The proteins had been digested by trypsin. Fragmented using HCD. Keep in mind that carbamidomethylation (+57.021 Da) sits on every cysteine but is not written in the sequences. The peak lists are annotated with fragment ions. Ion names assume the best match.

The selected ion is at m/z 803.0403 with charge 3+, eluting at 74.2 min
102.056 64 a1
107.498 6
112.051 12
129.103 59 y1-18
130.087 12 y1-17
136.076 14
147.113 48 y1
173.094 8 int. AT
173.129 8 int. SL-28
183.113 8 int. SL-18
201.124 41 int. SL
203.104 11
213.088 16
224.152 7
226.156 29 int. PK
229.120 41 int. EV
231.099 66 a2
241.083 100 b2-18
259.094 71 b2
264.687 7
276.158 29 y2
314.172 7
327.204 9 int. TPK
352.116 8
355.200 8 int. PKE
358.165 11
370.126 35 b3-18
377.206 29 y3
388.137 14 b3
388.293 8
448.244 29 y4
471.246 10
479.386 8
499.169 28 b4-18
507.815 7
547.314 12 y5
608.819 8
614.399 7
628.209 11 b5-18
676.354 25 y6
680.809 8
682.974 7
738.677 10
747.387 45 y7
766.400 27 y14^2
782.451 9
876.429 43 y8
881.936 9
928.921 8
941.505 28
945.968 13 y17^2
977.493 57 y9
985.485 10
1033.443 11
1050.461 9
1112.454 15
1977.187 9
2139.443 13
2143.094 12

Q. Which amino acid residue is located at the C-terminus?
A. Residue: lysine (K).

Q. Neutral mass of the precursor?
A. M = (m/z − 1.00728) × 3 = 2406.099 Da.

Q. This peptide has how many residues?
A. The peptide has 21 residues.

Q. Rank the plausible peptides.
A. EEEEEETPKESLTEAEVATEK (secure, 99%)

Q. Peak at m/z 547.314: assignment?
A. That peak, m/z 547.314, is y5: the last 5 residues (VATEK), charge 1+.

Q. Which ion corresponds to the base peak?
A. The peak at m/z 241.083 is the ion b2-18, which here means the first 2 residues (EE), charge 1+ after loss of water.